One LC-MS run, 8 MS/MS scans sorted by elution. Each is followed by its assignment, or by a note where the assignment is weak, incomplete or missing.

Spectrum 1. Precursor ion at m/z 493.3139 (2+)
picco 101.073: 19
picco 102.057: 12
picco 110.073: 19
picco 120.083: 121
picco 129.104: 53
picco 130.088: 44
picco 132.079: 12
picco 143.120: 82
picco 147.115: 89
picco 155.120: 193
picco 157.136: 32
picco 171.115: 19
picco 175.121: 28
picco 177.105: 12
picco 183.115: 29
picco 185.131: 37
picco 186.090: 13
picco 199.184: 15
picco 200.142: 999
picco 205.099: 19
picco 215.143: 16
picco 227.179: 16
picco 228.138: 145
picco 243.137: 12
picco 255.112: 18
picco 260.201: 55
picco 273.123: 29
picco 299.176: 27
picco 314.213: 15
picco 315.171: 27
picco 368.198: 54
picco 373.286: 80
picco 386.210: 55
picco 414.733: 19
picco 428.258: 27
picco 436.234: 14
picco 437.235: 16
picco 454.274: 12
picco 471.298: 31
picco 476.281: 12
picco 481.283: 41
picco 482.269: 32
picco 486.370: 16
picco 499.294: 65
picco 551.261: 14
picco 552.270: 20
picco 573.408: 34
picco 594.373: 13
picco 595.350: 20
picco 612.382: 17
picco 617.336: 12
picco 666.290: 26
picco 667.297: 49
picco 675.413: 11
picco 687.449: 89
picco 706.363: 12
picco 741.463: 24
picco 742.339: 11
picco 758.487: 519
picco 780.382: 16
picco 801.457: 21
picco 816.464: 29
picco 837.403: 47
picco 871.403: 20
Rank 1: [+57.0215]-GIANSILIK - moderate
Peaks accounted for: 129.104: y1-H2O, 130.088: y1-NH3, 147.115: y1, 157.136: int. IA-CO, 185.131: int. IA, 186.090: int. AN, 199.184: int. IL-CO, 200.142: a2, 227.179: int. IL, 228.138: b2, 255.112: int. ANS-H2O, 260.201: y2, 273.123: int. ANS, 299.176: b3, 314.213: int. SIL, 315.171: int. NSI, 373.286: y3, 386.210: int. IANS, 428.258: int. NSIL, 486.370: y4, 573.408: y5, 687.449: y6, 741.463: y7-NH3, 758.487: y7

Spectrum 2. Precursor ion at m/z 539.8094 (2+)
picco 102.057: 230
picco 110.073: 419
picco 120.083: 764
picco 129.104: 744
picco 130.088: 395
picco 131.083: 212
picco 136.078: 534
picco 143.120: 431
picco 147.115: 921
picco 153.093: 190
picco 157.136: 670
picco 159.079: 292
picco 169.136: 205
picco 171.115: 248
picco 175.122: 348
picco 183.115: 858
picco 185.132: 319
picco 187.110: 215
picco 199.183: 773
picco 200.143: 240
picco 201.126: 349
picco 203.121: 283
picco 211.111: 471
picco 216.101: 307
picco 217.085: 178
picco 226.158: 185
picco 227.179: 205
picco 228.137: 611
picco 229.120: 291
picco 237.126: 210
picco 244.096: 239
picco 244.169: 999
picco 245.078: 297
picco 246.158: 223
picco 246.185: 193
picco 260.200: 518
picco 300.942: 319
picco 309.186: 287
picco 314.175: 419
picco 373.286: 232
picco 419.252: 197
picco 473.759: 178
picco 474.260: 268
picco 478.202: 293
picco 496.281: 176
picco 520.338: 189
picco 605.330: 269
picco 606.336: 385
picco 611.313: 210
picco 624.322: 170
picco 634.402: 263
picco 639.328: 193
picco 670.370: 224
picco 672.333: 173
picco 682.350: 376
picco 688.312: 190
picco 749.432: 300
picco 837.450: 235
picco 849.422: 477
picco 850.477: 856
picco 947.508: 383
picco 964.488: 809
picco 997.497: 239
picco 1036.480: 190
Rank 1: LNTDNFILK isolated at M+1 - very high
Elemental formula: C49H80N12O15
Calculated monoisotopic mass: 1076.5866 Da
Source protein: GHKL domain-containing protein (CNY62_09155, A0A1D2LXI3)
Peaks accounted for: 120.083: imm F, 129.104: y1-H2O, 130.088: y1-NH3, 147.115: y1, 200.143: a2, 211.111: b2-NH3, 228.137: b2, 260.200: y2, 373.286: y3, 473.759: y8-H2O(2+), 474.260: y8-H2O(2+) isotope, 478.202: int. TDNF, 634.402: y5, 749.432: y6, 850.477: y7

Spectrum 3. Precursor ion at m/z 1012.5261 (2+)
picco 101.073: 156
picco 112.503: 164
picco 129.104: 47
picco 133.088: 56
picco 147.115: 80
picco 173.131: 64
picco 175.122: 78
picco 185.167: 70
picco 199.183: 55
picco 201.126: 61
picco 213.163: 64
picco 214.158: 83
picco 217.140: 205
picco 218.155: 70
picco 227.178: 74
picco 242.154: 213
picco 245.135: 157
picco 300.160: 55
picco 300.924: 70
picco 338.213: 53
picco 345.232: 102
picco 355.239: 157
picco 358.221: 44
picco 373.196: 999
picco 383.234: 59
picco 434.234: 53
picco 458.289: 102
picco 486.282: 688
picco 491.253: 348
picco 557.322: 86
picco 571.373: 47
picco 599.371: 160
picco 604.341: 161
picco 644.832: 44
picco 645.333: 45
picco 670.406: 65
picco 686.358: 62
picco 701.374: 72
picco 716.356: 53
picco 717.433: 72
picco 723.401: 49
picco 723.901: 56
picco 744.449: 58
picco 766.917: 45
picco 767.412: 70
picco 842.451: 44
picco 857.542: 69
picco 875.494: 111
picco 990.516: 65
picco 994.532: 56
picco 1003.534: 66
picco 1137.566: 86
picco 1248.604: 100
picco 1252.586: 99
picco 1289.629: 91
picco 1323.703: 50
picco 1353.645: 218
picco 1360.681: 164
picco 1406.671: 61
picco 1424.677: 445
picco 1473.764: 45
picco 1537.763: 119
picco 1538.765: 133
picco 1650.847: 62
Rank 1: MIQLIATDM[+15.9949]DGTLLGSEAK isolated at M+1 - very high
Elemental formula: C85H147N21O31S2
Calculated monoisotopic mass: 2022.0013 Da
Peaks accounted for: 101.073: imm Q, 129.104: y1-H2O, 147.115: y1, 199.183: int. LI-CO, 201.126: y2-NH3, 214.158: int. IQ-CO, 217.140: a2, 218.155: y2, 227.178: int. LI, 242.154: int. IQ, 245.135: b2, 355.239: int. IQL, 373.196: b3, 434.234: y4, 458.289: a4, 486.282: b4, 491.253: y5, 571.373: a5, 599.371: b5, 604.341: y6, 670.406: b6, 875.494: y9, 990.516: y10, 1137.566: y11, 1252.586: y12, 1353.645: y13, 1360.681: y14-CH4SO, 1406.671: y14-H2O, 1424.677: y14, 1473.764: y15-CH4SO, 1537.763: y15, 1538.765: y15 isotope, 1650.847: y16

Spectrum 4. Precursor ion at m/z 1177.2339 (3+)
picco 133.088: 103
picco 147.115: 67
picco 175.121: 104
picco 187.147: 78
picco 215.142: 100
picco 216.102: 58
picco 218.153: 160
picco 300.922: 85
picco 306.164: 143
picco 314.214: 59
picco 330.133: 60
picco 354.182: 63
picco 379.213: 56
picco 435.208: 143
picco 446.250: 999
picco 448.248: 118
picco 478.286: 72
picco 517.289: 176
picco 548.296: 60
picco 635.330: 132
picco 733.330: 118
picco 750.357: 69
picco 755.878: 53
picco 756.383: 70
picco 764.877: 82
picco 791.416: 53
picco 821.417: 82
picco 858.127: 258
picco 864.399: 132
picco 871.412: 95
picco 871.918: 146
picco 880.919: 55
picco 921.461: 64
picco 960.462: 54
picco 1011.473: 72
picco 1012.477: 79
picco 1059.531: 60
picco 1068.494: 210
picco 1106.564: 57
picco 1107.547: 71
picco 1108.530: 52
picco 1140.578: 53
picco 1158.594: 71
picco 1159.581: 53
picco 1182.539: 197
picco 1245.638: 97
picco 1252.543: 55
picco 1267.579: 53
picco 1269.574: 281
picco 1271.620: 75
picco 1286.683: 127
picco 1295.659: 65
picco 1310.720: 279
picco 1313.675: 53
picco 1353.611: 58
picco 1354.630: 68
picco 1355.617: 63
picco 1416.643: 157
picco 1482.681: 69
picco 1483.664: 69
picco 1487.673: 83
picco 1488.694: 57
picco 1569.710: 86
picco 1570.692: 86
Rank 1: IHQVTTTC[+57.0215]ATSISQIAAEEAFSNGFNDSLEMR isolated at M+1 - very high
Elemental formula: C148H234N42O54S2
Calculated monoisotopic mass: 3527.6297 Da
Peaks accounted for: 175.121: y1, 306.164: y2, 330.133: int. AEE, 379.213: b3, 435.208: y3, 478.286: b4, 548.296: y4, 635.330: y5, 733.330: y6-NH3, 750.357: y6, 755.878: b14-H2O(2+), 756.383: b14-NH3(2+), 764.877: b14(2+), 864.399: y7, 1011.473: y8, 1012.477: y8 isotope, 1068.494: y9, 1108.530: y20(2+), 1182.539: y10, 1252.543: y11-NH3, 1269.574: y11, 1295.659: b12-H2O, 1313.675: b12, 1416.643: y12, 1482.681: b28-NH3(2+), 1487.673: y13

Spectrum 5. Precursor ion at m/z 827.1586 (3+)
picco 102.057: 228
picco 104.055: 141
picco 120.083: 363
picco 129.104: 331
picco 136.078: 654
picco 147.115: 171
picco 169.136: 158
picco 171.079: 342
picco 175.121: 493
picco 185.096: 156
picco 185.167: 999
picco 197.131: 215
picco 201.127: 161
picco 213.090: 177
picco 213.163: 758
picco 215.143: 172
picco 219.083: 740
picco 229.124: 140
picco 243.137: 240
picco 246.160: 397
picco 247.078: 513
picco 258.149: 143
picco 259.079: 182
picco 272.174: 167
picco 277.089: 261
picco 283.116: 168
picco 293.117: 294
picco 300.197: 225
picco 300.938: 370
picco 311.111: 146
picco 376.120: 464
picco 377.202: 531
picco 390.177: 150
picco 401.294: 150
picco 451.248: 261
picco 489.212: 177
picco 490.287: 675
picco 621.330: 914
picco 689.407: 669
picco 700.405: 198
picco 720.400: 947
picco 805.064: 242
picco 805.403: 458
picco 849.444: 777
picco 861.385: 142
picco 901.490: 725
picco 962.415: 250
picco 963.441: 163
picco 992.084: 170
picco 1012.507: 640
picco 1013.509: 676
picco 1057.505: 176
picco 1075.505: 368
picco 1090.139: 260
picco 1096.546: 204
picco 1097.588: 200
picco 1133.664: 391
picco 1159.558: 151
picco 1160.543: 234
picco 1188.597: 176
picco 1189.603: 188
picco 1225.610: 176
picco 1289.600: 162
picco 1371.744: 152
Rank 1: IVSPVTGVLIKIEEVPDPVFAQK isolated at M+1 - low
Peaks accounted for: 102.057: imm E, 120.083: imm F, 129.104: y1-H2O, 147.115: y1, 185.167: a2, 213.163: b2, 258.149: y2-NH3, 300.197: b3, 451.248: y8(2+), 689.407: y6, 901.490: y8, 992.084: y18(2+), 1090.139: y20(2+), 1133.664: y21(2+), 1371.744: y12

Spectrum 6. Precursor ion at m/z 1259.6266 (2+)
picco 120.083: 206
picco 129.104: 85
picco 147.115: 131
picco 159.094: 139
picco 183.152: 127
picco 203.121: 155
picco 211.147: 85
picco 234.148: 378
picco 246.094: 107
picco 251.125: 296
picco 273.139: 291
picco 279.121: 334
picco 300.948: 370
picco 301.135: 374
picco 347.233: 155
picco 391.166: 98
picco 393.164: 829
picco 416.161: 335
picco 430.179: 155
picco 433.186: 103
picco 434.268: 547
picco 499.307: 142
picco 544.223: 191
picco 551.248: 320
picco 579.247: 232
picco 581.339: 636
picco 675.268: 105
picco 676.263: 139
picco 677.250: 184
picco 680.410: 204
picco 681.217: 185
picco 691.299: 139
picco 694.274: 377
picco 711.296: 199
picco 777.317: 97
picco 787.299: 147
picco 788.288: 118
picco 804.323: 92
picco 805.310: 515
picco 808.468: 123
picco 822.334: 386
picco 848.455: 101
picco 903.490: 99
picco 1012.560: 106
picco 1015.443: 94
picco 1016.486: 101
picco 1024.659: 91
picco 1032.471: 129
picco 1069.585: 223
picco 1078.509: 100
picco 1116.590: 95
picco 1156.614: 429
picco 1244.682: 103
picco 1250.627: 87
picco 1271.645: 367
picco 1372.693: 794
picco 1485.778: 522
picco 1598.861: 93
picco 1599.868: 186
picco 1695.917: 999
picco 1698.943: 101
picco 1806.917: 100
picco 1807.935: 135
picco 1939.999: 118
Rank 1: FMNWDQPILTDSGGFQVFSLSK isolated at M+1 - very high
Elemental formula: C116H169N27O34S
Calculated monoisotopic mass: 2516.2046 Da
Source protein: Queuine tRNA-ribosyltransferase (tgt, A0A1D2LQ71)
Peaks accounted for: 120.083: imm F, 129.104: y1-H2O, 147.115: y1, 159.094: imm W, 183.152: int. PI-CO, 211.147: int. PI, 234.148: y2, 246.094: int. MN, 251.125: a2, 273.139: int. NW-CO, 279.121: b2, 301.135: int. NW, 347.233: y3, 393.164: b3, 416.161: int. NWD, 430.179: int. WDQ, 434.268: y4, 544.223: int. NWDQ, 551.248: a4, 579.247: b4, 581.339: y5, 676.263: b5-H2O, 677.250: b5-NH3, 680.410: y6, 694.274: b5, 804.323: b6-H2O, 805.310: b6-NH3, 808.468: y7, 822.334: b6, 848.455: y16(2+), 903.490: y17-H2O(2+), 1012.560: y9, 1015.443: b8-NH3, 1032.471: b8, 1069.585: y10, 1156.614: y11, 1271.645: y12, 1372.693: y13, 1485.778: y14, 1598.861: y15, 1599.868: y15 isotope, 1695.917: y16

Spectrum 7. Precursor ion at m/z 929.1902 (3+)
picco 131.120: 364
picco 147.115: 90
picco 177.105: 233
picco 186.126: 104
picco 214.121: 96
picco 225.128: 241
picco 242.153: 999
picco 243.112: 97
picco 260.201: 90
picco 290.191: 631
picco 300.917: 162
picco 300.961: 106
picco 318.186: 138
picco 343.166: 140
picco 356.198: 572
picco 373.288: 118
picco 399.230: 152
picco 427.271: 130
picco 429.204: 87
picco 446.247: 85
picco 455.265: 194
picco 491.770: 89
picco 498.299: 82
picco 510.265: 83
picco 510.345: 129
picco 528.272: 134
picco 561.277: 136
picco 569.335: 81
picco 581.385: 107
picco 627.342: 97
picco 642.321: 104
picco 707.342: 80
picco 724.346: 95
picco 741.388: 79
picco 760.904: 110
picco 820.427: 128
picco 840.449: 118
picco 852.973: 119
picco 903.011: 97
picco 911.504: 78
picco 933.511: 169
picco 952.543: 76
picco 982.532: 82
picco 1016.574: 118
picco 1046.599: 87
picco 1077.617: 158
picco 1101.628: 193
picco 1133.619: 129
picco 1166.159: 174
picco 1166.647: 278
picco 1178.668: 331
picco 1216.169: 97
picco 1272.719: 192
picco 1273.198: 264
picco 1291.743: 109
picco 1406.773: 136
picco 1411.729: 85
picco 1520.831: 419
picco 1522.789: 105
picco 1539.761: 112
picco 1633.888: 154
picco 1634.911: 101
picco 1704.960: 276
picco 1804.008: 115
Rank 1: IQNVEGLEVVAINDLTD[-18.0106]ASQLAHLLK - low / IQNVEGLEVVAINDLTDAS[-18.0106]QLAHLLK - very low
Peaks accounted for (best match): 147.115: y1, 186.126: int. NV-CO, 214.121: int. NV, 225.128: b2-NH3, 242.153: b2, 243.112: int. QN, 260.201: y2, 343.166: int. NVE, 356.198: b3, 373.288: y3, 399.230: int. VEGL, 427.271: a4, 429.204: int. EGLE, 455.265: b4, 510.345: y4, 581.385: y5, 760.904: y14(2+), 852.973: y16(2+), 982.532: b9, 1016.574: y19(2+), 1077.617: y10, 1101.628: y21(2+), 1166.159: y22(2+), 1178.668: y11, 1272.719: y24(2+), 1291.743: y12, 1406.773: y13, 1520.831: y14, 1633.888: y15, 1704.960: y16, 1804.008: y17

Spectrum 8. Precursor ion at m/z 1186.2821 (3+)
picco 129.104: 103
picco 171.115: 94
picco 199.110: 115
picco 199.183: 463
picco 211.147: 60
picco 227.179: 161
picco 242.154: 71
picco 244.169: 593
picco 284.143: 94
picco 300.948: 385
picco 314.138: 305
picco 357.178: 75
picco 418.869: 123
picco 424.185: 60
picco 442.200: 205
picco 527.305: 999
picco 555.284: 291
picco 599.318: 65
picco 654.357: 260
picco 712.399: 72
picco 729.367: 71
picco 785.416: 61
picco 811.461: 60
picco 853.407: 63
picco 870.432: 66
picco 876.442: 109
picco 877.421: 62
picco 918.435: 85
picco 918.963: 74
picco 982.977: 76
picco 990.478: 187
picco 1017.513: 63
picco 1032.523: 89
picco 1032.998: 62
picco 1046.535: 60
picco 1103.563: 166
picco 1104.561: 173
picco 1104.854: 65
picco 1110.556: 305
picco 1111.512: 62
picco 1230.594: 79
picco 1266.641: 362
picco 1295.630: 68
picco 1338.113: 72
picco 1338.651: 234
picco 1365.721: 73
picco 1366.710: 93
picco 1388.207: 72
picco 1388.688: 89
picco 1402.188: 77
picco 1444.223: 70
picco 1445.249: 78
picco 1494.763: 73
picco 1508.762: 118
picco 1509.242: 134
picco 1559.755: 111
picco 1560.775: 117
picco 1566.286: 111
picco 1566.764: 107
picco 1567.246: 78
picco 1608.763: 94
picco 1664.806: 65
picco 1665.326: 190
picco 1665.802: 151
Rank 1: LLPTDGALVSEFFEKGEIDQ[+0.9840]VYLNFSDPWPK isolated at M+1 - low / LLPTDGALVSEFFEKGEIDQVYLNFSDPWPK isolated at M+2 - low
Source protein: tRNA (guanine-N(7)-)-methyltransferase (trmB, A0A1D2L712)
Peaks accounted for (best match): 129.104: y1-H2O, 199.183: a2, 227.179: b2, 242.154: int. GAL, 244.169: y2, 314.138: int. PTD, 442.200: int. PTDGA, 527.305: y4, 555.284: int. PTDGAL, 729.367: y6, 876.442: y7, 990.478: y8, 1103.563: y9, 1104.561: y9 isotope, 1110.556: y29(3+), 1230.594: y20(2+), 1266.641: y10, 1338.651: y22(2+), 1365.721: y11, 1494.763: y12, 1508.762: y26(2+), 1566.286: y27(2+), 1665.326: y29(2+)

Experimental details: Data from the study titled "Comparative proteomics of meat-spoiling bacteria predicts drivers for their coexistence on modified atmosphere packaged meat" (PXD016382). Sample conditions: material: bacterial cells; medium: meat simulation medium; time: exponential growth phase. Cleavage enzyme: trypsin. How were the spectra acquired? On Q Exactive HF-X, using HCD.